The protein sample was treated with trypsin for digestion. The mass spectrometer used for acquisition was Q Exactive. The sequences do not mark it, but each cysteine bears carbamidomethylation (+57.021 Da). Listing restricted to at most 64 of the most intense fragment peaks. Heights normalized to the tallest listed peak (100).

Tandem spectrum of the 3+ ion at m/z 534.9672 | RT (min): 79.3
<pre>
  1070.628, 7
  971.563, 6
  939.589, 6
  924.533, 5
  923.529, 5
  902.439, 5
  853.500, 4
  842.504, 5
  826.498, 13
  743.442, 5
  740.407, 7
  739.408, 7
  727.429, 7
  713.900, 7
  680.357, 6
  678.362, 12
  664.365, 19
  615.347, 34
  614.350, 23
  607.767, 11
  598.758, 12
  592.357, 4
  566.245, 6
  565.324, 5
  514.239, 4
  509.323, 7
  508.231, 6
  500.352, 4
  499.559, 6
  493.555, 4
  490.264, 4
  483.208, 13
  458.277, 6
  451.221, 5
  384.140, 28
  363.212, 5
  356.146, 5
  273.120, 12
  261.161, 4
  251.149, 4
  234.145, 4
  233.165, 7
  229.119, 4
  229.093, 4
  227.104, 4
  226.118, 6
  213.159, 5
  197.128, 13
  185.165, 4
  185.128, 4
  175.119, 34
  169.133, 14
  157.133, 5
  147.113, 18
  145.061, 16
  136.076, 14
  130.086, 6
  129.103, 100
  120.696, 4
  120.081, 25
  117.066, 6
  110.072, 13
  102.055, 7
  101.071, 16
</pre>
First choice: SGQFIVEVKPQGVSK [very high]
Chemical formula: C72H119N19O22; Calculated monoisotopic mass: 1601.8777 Da; Error: +1.3 ppm; Intensity explained: 40%; Bonds covered: 9 of 14; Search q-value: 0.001; Neutral mass: 1601.880 Da; Residues the ladder does not order: S1-G2, V6-E7, P10-V13
Assigned peaks: y1 (147.113), y2 (234.145), y6 (615.347), y7 (743.442), y8 (842.504), y10 (1070.628), y11(2+) (592.357), b2 (145.061), b3 (273.120), y1-H2O (129.103), y1-NH3 (130.086), a2 (117.066), Q immonium (101.071), E immonium (102.055), F immonium (120.081)